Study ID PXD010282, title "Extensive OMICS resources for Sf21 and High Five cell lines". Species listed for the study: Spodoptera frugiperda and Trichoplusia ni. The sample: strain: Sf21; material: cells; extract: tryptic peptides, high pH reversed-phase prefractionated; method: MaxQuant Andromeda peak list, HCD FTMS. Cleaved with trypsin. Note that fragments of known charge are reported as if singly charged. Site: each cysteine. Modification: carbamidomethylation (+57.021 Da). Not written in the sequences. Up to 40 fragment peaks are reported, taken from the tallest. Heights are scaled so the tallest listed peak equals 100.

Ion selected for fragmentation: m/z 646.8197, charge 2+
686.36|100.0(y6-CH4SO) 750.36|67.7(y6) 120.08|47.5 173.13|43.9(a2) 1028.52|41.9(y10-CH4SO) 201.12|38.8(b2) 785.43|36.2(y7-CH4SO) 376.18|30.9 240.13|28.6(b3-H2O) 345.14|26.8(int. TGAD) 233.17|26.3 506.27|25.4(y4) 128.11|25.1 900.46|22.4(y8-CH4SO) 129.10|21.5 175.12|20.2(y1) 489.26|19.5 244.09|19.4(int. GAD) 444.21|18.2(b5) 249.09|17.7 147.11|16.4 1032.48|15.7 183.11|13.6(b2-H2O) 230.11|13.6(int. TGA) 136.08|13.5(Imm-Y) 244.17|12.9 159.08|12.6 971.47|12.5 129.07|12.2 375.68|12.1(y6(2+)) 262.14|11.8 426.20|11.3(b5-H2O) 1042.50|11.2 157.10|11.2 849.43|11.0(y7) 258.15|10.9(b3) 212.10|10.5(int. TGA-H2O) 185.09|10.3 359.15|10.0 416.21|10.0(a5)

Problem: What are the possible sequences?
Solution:
1) VTGADVPM[Oxidation]PYAR (confident)